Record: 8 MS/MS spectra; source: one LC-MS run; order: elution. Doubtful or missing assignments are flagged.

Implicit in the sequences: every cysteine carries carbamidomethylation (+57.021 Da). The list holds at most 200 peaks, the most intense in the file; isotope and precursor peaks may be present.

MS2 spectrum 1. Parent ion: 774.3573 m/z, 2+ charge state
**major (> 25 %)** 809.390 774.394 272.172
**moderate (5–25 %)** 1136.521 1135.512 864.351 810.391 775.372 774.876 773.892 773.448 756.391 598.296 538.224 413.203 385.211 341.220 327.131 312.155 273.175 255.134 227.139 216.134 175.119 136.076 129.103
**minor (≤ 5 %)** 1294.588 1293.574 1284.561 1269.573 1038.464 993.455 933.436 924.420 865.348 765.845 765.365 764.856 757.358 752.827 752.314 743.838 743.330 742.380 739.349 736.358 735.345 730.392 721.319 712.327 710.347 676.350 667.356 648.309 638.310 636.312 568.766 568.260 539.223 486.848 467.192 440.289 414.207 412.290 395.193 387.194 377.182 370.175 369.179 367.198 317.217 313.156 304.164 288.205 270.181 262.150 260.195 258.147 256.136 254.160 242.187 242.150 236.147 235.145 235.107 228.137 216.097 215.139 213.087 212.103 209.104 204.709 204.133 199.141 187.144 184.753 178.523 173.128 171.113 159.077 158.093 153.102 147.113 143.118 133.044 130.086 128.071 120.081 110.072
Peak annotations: y1 +R = 175.119; y2 +P = 272.172; y3 +D = 387.194; y5 +PN = 598.296; y7 +PN = 809.390; y8 +D = 924.420; y9 +N = 1038.464; y10 +P = 1135.512; y10^2+ = 568.260; y12 +GT = 1293.574; b2 +(+26.02)-VE = 255.134; b3 +G = 312.155; b4 +T = 413.203; y1-NH3 = 158.093; y2-H2O = 254.160; y3-NH3 = 370.175; b4-H2O = 395.193; b7-H2O = 721.319; a2 = 227.139; a4 = 385.211; prec-NH3^2+ = 765.845; int. GT = 159.077; int. PN = 212.103; int. DP = 213.087; int. PND = 327.131; int. PNDPN = 538.224; b2 isotope = 256.136; y2 isotope = 273.175; b3 isotope = 313.156; b4 isotope = 414.207; int. PNDPN isotope = 539.223; y10^2+ isotope = 568.766; y7 isotope = 810.391; y10 isotope = 1136.521; y12 isotope = 1294.588
Call: (+26.02)-VEGTPNDPNPNDPR 0.85; or another sequence or form 0.15
Modifications: an acetaldehyde adduct on the N-terminus
Precursor error: -0.7 ppm
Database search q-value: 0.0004

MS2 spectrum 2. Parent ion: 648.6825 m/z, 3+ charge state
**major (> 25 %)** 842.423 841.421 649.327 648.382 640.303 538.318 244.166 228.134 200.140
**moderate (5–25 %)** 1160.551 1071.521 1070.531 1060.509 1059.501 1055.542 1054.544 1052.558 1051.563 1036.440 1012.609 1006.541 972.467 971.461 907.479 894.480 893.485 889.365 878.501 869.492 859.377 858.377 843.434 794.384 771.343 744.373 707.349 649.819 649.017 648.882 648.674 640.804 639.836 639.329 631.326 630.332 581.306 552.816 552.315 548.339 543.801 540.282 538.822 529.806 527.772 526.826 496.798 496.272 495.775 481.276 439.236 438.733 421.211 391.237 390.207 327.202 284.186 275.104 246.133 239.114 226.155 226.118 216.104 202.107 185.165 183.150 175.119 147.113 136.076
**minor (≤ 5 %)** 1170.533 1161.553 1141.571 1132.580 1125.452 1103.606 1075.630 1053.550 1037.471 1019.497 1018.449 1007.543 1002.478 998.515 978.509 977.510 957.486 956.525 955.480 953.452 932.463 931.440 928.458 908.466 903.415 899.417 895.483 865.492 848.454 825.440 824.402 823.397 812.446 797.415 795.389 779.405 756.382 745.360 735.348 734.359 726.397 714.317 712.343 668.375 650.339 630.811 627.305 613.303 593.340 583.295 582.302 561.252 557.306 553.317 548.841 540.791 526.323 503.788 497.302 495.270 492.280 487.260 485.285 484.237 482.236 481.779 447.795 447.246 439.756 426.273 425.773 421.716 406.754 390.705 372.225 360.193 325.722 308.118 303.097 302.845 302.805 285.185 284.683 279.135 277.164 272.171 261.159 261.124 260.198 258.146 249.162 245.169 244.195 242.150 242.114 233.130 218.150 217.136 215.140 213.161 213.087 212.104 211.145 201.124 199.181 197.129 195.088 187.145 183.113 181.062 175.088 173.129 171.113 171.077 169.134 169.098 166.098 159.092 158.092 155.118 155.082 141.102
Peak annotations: y1 +R = 175.119; y4 +YGS = 482.236; y5 +V = 581.306; y6 +Y = 744.373; y7 +P = 841.421; y7^2+ = 421.211; y9 +PI = 1051.563; b4 = 540.282; b5 +K = 668.375; b7 +PQ = 893.485; b7^2+ = 447.246; b8^2+ +P = 495.775; b9^2+ +I = 552.315; y1-NH3 = 158.092; y7-NH3 = 824.402; y11-NH3^2+ = 630.332; b7-NH3^2+ = 438.733; b8-NH3^2+ = 487.260; b9-NH3^2+ = 543.801; a7 = 865.492; int. PYV = 360.193; immonium Y = 136.076; y7^2+ isotope = 421.716; b7-NH3^2+ isotope = 439.236; b8^2+ isotope = 496.272; b9^2+ isotope = 552.816; b9^2+ 2nd isotope = 553.317; y7 isotope = 842.423; b7 isotope = 894.480; b7 2nd isotope = 895.483; y9 isotope = 1052.558
Call: (+26.02)-IDREKPQPIPYVYGSR 0.55; or another sequence or form 0.45

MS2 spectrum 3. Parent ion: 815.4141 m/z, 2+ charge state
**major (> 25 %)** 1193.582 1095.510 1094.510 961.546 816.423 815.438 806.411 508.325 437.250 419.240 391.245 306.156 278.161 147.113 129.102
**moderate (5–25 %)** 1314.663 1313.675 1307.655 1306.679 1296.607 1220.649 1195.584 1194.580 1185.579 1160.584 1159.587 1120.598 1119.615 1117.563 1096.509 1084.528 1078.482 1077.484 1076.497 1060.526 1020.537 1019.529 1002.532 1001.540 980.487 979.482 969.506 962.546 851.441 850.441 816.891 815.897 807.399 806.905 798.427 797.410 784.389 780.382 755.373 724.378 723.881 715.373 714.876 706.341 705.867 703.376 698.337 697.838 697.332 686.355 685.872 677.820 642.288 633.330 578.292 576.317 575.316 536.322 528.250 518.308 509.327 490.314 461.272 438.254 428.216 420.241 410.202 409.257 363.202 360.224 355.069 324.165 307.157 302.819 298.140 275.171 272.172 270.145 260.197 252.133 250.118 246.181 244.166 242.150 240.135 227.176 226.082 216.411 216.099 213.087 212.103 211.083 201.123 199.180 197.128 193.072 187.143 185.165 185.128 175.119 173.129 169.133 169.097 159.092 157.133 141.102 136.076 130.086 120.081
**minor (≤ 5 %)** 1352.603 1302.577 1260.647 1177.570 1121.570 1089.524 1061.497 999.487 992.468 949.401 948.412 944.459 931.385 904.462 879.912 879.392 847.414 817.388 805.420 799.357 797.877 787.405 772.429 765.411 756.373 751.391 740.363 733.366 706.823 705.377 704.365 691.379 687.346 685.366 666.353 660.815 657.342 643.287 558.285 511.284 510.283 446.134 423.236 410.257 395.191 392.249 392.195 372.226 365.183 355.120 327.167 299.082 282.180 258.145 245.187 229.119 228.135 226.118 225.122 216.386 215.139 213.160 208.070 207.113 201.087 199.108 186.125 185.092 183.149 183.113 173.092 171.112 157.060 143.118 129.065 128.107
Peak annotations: y1 +K = 147.113; y2 +V = 246.181; y3 +N = 360.224; y4 +T = 461.272; y5 +N = 575.316; y6 +Q = 703.376; y7 +F = 850.441; y8 +E = 979.482; y9 +D = 1094.510; y10 +V = 1193.582; y11 +L = 1306.679; b2 +GH(+15.99) = 211.083; b3 +I = 324.165; b4 +L = 437.250; b5 +V = 536.322; b7 +DE = 780.382; y1-H2O = 129.102; y1-NH3 = 130.086; y5-NH3 = 558.285; y6-H2O = 685.366; y6-NH3 = 686.355; y9-H2O = 1076.497; y9-NH3 = 1077.484; b2-H2O = 193.072; b3-H2O = 306.156; b4-H2O = 419.240; b5-H2O = 518.308; b6-H2O = 633.330; b13-H2O^2+ = 733.366; a4 = 409.257; a5 = 508.325; prec-H2O^2+ = 806.411; int. LV-CO = 185.165; int. IL-CO = 199.180; int. LV = 213.160; int. NT = 216.099; int. IL = 227.176; immonium F = 120.081; b3-H2O isotope = 307.157; a4 isotope = 410.257; b4-H2O isotope = 420.241; b4 isotope = 438.254; a5 isotope = 509.327; y5 isotope = 576.317; y7 isotope = 851.441; y8 isotope = 980.487; y9-NH3 isotope = 1078.482; y9 isotope = 1095.510; y9 2nd isotope = 1096.509; y10 isotope = 1194.580; y10 2nd isotope = 1195.584
Call: GH(+15.99)ILVDEFQNTNVK 0.75; or another sequence or form 0.25

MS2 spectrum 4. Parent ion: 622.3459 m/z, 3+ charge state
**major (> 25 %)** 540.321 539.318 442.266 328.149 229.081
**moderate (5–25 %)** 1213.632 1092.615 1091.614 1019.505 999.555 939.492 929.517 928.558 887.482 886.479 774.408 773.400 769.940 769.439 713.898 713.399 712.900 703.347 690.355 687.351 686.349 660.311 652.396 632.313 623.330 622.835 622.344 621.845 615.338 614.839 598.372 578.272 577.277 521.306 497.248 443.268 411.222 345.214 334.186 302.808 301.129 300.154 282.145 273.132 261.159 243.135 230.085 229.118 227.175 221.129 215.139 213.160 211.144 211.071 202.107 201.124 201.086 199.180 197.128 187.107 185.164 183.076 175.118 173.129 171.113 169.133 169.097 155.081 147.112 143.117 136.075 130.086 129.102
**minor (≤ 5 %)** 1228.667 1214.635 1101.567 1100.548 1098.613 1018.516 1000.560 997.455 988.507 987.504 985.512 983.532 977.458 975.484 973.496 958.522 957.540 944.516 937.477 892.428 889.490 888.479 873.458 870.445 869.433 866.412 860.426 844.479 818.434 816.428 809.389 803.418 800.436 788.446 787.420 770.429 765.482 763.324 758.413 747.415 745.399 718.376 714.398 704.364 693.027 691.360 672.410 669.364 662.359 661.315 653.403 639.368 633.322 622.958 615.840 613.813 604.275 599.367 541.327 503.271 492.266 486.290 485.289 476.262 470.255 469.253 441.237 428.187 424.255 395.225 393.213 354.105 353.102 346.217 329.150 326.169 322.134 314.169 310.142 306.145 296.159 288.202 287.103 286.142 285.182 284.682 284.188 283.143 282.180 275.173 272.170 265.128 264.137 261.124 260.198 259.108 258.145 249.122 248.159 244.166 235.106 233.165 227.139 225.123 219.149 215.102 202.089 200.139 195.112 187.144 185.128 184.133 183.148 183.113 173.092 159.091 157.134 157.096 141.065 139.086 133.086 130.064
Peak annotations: y1 +K = 147.112; y2 +T = 248.159; y3 +P = 345.214; y4 +P = 442.266; y5 +P = 539.318; y6 +I = 652.396; y7 +L = 765.482; y8 +Y = 928.558; y9 +Y = 1091.614; y10 +H = 1228.667; y10^2+ = 614.839; y12^2+ +PV = 712.900; y13^2+ +I = 769.439; b2 +(+42.01)-AD = 229.081; b3 +V = 328.149; b4 +I = 441.237; b8 = 937.477; b9 +Y = 1100.548; b10 +L = 1213.632; y1-H2O = 129.102; y1-NH3 = 130.086; y4-H2O = 424.255; y5-H2O = 521.306; y5-H2O^2+ = 261.159; b2-H2O = 211.071; b3-H2O = 310.142; b14-H2O^2+ = 800.436; a2 = 201.086; a3 = 300.154; prec^3+ = 622.344; int. PV-CO = 169.133; int. IP-CO = 183.148; int. VI-CO = 185.164; int. DV-CO = 187.107; int. PP = 195.112; int. PV = 197.128; int. LI-CO = 199.180; int. IP = 211.144; int. VI = 213.160; int. DV = 215.102; int. LI = 227.175; int. HY-CO = 273.132; int. PPT = 296.159; int. HY = 301.129; int. PVH = 334.186; int. PPPT = 393.213; int. PVHY = 497.248; int. HYYL = 577.277; int. PVHYY = 660.311; int. PVHYYL = 773.400; immonium Y = 136.075; a2 isotope = 202.089; b2 isotope = 230.085; b3 isotope = 329.150; y3 isotope = 346.217; y4 isotope = 443.268; y5 isotope = 540.321; y5 2nd isotope = 541.327; y10^2+ isotope = 615.338; y10^2+ 2nd isotope = 615.840; y6 isotope = 653.403; int. PVHYY isotope = 661.315; y12^2+ isotope = 713.399; y12^2+ 2nd isotope = 713.898; y12^2+ 3rd isotope = 714.398; y13^2+ isotope = 769.940; int. PVHYYL isotope = 774.408; y9 isotope = 1092.615; b10 isotope = 1214.635
Call: (+42.01)-ADVIPVHYYLIPPPTK 0.80; or another sequence or form 0.20

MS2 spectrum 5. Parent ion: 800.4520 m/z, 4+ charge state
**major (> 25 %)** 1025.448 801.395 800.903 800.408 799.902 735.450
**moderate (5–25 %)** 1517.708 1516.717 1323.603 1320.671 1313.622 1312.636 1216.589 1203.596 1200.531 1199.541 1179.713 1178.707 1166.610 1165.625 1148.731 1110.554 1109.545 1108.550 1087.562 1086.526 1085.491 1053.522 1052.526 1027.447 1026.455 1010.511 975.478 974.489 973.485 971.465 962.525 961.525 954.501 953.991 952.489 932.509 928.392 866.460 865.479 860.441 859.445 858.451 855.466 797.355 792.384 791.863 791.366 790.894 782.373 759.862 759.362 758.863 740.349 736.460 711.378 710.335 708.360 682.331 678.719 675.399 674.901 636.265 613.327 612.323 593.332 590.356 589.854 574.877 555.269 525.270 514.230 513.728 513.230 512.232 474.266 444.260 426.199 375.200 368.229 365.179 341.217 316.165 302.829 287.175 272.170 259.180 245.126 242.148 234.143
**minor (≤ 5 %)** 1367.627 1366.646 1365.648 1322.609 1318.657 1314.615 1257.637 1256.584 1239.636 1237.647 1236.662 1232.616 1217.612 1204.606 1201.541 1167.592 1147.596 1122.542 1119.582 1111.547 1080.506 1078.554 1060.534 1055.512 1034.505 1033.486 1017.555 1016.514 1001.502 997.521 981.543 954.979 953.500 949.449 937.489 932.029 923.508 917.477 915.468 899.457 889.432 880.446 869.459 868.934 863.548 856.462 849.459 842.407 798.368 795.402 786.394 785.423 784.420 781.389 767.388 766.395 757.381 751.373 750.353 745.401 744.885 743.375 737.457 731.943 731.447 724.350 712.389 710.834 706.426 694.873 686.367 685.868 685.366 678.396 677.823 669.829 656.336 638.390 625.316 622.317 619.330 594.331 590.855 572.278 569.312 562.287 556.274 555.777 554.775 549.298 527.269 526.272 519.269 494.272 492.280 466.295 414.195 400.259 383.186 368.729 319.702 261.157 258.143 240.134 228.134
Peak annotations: y6 = 638.390; y6^2+ = 319.702; y7 +P = 735.450; y7^2+ = 368.229; y8 +K = 863.548; y11 +PFA = 1178.707; y11^2+ = 589.854; y13^2+ +GI = 674.901; y14^2+ +L = 731.447; b5 = 569.312; b16^2+ = 869.459; b18^2+ +LG = 954.501; b3-NH3 = 316.165; b16-H2O^2+ = 860.441; b17-NH3^2+ = 917.477; y7^2+ isotope = 368.729; y11^2+ isotope = 590.356; y11^2+ 2nd isotope = 590.855; y13^2+ isotope = 675.399; y14^2+ isotope = 731.943; y7 isotope = 736.460; y7 2nd isotope = 737.457; y11 isotope = 1179.713
Call: GKFVHLTDIKAGAHN(+0.98)FLGIPFAKPPVGPLR 0.60; or another sequence or form 0.40

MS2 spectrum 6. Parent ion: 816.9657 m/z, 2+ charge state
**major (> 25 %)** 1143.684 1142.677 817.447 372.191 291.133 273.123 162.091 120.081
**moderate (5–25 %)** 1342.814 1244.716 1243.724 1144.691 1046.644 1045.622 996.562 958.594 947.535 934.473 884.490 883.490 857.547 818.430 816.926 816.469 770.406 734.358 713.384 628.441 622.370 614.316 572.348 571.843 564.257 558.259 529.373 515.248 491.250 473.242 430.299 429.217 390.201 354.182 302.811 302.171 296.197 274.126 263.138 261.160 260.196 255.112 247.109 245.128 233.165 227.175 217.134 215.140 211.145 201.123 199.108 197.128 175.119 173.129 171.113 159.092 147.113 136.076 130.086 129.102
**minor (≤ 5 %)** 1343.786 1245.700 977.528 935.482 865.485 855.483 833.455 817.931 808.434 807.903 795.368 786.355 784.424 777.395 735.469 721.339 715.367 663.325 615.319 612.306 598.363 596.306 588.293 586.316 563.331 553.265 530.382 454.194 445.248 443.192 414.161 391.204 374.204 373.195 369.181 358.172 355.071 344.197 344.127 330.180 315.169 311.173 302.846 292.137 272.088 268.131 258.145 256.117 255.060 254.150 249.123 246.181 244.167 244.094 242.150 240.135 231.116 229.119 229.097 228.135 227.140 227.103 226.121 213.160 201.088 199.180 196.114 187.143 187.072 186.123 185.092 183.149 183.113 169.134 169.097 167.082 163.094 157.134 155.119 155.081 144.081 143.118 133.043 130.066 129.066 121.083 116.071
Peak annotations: y1 +K = 147.113; y2 +L = 260.196; y4 +GI = 430.299; y5 +V = 529.373; y6 +V = 628.441; y8 +TQ = 857.547; y9 +T = 958.594; y10 +S = 1045.622; y11 +P = 1142.677; y11^2+ = 571.843; y12 +T = 1243.724; y12^2+ = 622.370; y13 +V = 1342.814; b2 +(+42.01)-FT = 291.133; b3 +V = 390.201; b4 +T = 491.250; b5 +P = 588.293; y1-H2O = 129.102; y1-NH3 = 130.086; y11-NH3^2+ = 563.331; b2-H2O = 273.123; b3-H2O = 372.191; b4-H2O = 473.242; a1 = 162.091; a2 = 263.138; int. GI-CO = 143.118; int. PS-H2O = 167.082; int. GI = 171.113; int. TV-CO = 173.129; int. TV-H2O = 183.113; int. PS = 185.092; int. TP = 199.108; int. IL-CO = 199.180; int. TV = 201.123; int. IL = 227.175; int. QV = 228.135; int. TVT = 302.171; int. PSTTQ = 515.248; int. PSTTQV = 614.316; immonium F = 120.081; immonium F isotope = 121.083; a1 isotope = 163.094; b2-H2O isotope = 274.126; b2 isotope = 292.137; b3-H2O isotope = 373.195; b3 isotope = 391.204; y11^2+ isotope = 572.348; int. PSTTQV isotope = 615.319; y11 isotope = 1143.684; y11 2nd isotope = 1144.691; y12 isotope = 1244.716
Call: (+42.01)-FTVTPSTTQVVGILK 0.80; or another sequence or form 0.20

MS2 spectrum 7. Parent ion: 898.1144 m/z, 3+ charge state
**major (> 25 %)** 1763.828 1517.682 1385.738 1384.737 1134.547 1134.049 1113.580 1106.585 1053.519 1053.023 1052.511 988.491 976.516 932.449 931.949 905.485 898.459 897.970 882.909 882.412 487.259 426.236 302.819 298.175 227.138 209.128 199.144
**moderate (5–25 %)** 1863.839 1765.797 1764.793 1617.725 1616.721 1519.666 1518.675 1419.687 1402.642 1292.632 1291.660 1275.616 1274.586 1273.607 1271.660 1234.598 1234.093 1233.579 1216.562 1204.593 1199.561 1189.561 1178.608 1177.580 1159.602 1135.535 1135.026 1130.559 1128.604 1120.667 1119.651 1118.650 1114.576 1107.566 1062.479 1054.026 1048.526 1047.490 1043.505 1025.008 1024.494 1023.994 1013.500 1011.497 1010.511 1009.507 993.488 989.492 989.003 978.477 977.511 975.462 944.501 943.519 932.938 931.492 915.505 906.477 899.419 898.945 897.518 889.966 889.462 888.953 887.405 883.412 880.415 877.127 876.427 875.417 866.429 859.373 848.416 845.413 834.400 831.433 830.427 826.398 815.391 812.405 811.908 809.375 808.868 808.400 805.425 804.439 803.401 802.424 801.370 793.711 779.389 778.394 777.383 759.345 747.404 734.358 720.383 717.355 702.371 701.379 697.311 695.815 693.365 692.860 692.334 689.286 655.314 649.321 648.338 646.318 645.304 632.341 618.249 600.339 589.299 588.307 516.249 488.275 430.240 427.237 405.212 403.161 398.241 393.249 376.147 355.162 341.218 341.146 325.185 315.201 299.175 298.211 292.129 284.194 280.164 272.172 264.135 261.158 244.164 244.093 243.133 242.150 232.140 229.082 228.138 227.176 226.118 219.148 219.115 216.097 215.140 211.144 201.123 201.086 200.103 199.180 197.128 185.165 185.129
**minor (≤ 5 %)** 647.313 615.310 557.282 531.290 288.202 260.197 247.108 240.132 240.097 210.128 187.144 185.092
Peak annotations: y2 +GR = 232.140; y4 +PT = 430.240; y5 +G = 487.259; y6 +L = 600.339; y7 +F = 747.404; y8 +G = 804.439; y9 +T = 905.485; y10 +A = 976.516; y11 +H = 1113.580; y11^2+ = 557.282; y12 +C = 1273.607; y13 +E = 1402.642; y14 +D = 1517.682; y14^2+ = 759.345; y15 +V = 1616.721; y15^2+ = 808.868; y16 +F = 1763.828; y16^2+ = 882.412; y17^2+ +V = 931.949; y18^2+ +L = 988.491; y19^2+ +A = 1023.994; y20^2+ +G = 1052.511; y21^2+ +Y = 1134.049; y23^2+ +AQ = 1233.579; b2 +(+42.01)-LA = 227.138; b3 +A = 298.175; b4 +Q = 426.236; b5 +Y = 589.299; b6 +G = 646.318; b7 +A = 717.355; b8 +L = 830.427; b13 = 1419.687; y20-H2O^2+ = 1043.505; y22-NH3^2+ = 1189.561; b2-H2O = 209.128; b3-H2O = 280.164; a2 = 199.144; a4 = 398.241; int. AL = 185.129; int. AQ = 200.103; int. GAL = 242.150; int. FL = 261.158; int. QY-CO = 264.135; int. ALV = 284.194; int. QY = 292.129; int. GALV = 341.218; int. YGAL = 405.212; b3 isotope = 299.175; b4 isotope = 427.237; y15^2+ isotope = 809.375; b8 isotope = 831.433; y16^2+ isotope = 882.909; y16^2+ 2nd isotope = 883.412; y17^2+ isotope = 932.449; y10 isotope = 977.511; y19^2+ isotope = 1024.494; y11 isotope = 1114.576; y21^2+ isotope = 1134.547; y14 isotope = 1518.675; y14 2nd isotope = 1519.666; y15 isotope = 1617.725
Call: (+42.01)-LAAQYGALVFVDECHATGFLGPTGR 0.70; or another sequence or form 0.30

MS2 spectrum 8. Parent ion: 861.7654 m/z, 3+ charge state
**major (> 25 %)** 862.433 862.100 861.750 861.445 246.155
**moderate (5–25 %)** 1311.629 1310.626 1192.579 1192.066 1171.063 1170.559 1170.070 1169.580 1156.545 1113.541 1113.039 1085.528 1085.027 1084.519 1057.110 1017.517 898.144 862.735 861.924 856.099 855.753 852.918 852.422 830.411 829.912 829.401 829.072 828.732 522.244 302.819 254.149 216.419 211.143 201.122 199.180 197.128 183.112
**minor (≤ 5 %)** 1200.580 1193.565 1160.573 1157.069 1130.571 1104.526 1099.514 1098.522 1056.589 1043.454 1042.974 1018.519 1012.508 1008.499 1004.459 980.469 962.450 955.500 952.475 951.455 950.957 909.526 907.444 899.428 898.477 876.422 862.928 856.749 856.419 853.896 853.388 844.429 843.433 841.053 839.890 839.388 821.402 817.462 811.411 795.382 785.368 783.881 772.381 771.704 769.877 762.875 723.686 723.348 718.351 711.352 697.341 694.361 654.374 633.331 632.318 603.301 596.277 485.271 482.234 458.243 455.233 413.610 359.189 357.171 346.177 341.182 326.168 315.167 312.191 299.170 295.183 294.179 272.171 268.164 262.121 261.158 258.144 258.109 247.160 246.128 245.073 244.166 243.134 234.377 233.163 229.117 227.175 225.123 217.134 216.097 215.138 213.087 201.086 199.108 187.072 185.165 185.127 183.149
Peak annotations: -
Call: no confident match

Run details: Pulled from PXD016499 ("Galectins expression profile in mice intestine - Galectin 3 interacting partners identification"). The sample was taken from Mus musculus. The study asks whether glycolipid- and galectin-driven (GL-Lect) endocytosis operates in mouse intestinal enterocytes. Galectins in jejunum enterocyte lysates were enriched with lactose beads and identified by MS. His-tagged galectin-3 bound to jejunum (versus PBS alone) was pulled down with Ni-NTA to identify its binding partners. Experimental condition: strain: C57BL/6; material: jejunum enterocytes. Proteolysis: trypsin. These are HCD spectra.